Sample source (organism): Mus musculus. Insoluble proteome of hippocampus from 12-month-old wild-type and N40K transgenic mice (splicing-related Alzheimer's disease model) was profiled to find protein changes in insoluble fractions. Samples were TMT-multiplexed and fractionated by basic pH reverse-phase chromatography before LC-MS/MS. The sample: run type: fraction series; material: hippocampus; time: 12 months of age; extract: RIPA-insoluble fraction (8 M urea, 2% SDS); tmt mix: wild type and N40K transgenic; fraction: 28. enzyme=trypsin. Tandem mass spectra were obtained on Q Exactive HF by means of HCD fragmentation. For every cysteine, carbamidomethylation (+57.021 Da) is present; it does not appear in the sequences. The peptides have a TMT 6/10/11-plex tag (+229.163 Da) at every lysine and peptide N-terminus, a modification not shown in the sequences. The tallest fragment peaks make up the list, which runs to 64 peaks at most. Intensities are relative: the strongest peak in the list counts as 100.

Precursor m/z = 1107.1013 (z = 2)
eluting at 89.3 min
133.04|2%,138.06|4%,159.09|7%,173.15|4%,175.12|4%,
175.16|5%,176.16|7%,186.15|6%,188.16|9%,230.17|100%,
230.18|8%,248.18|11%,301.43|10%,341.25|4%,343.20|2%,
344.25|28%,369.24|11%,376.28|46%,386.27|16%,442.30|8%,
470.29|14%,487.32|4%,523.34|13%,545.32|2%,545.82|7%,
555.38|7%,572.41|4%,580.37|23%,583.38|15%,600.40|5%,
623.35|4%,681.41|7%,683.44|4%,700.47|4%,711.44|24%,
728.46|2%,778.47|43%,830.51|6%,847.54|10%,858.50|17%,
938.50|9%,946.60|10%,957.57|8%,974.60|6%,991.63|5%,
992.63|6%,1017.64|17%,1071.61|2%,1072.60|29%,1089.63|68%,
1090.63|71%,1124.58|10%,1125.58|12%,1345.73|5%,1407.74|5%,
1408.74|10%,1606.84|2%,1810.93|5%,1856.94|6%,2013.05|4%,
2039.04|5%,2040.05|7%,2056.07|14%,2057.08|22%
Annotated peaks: y1 376.28, y2 523.34, y3 580.37, y4 681.41, y5 778.47, y6 938.50, y7 1124.58, b1 386.27, b2 487.32, b3 600.40, b4 728.46, b6 974.60, b7 1089.63, b7++ 545.32, b2-NH3 470.29, b3-NH3 583.38, b4-NH3 711.44, b5-NH3 858.50, b6-NH3 957.57, b7-H2O 1071.61, b7-NH3 1072.60, a3 572.41, a4 700.47, a6 946.60, int. TIQ 343.20, Imm-C(cam) 133.04, Imm-W 159.09, intact tag 230.17, b7 M+1 1090.63, y7 M+1 1125.58
Best hit: RTIQFVDWCPTGFK
Confidence: high
Matched intensity: 68%
Bonds covered: 12 of 13
Neutral mass: 2212.188 Da